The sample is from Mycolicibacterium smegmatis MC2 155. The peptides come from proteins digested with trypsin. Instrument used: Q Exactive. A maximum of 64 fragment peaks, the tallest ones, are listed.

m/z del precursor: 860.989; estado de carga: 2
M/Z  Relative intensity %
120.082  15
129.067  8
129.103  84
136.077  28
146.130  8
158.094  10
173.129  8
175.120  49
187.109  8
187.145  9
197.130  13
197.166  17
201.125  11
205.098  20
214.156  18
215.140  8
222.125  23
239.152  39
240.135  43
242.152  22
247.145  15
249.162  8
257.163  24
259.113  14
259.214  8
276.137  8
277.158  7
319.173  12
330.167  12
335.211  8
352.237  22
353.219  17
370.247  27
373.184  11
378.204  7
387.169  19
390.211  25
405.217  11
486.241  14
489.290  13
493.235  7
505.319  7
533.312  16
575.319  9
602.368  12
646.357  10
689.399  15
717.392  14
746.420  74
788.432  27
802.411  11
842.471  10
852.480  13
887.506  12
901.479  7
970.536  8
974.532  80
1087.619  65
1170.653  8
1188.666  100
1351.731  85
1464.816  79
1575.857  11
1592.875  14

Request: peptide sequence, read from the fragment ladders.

The precursor, m/z 860.989 with charge state 2+, has neutral mass 1719.963 Da.

y ions: C-terminus first, starting mass water plus a proton (19.018):
y1 175.120: +156.102 = R
y3 319.173: +144.053 = possibly G + S
y4 390.211: +71.038 = A
y6 602.368: +212.157 = possibly L/I + V
y7 689.399: +87.031 = S
y8 746.420: +57.021 = G
y10 974.532: +228.112 = possibly D + L/I, or E + V, or M + P
y11 1087.619: +113.087 = L/I
y12 1188.666: +101.047 = T
y13 1351.731: +163.065 = Y
y14 1464.816: +113.085 = L/I
y15 1592.875: +128.059 = Q
Between the last y ion and the whole peptide (MH+): 128.10 = K

The b series is read from the N-terminus and starts from a proton (1.007):
b2 257.163: +256.156 = possibly K + Q
b3 370.247: +113.084 = L/I
b4 533.312: +163.065 = Y

Reading, N- to C-terminus: KQLYTL[gap 228.112]GS[gap 212.157]A[gap 144.053]R (unresolved stretches are given as masses). Leu and Ile weigh the same, so both are written L.

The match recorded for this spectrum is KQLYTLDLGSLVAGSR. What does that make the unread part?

228.112 Da is DL, whose residues add up to 228.111.
212.157 Da is LV, whose residues add up to 212.152.
144.053 Da is GS, whose residues add up to 144.053.
Calculated mass 1719.952 Da; observed 1719.963 Da.

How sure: confident, 99%
Assigned peaks: 129.067 is internal AG; 136.077 is Imm-Y; 158.094 is y1-NH3; 173.129 is internal SL-CO; 175.120 is y1; 187.145 is internal TL-CO; 197.130 is internal TL-H2O; 201.125 is internal SL; 214.156 is internal QL-CO; 215.140 is internal TL; 239.152 is b2-H2O; 240.135 is b2-NH3; 242.152 is internal QL; 249.162 is internal LY-CO; 257.163 is b2; 277.158 is internal LY; 319.173 is y3; 330.167 is internal TLD; 352.237 is b3-H2O; 353.219 is b3-NH3; 370.247 is b3; 373.184 is y4-NH3; 378.204 is internal LYT; 390.211 is y4; 405.217 is internal QLY; 493.235 is internal YTLD; 505.319 is a4; 533.312 is b4; 602.368 is y6; 689.399 is y7; 746.420 is y8; 788.432 is y15-NH3^2; 852.480 is precursor-NH3^2; 974.532 is y10; 1087.619 is y11; 1170.653 is y12-H2O; 1188.666 is y12; 1351.731 is y13; 1464.816 is y14; 1575.857 is y15-NH3; 1592.875 is y15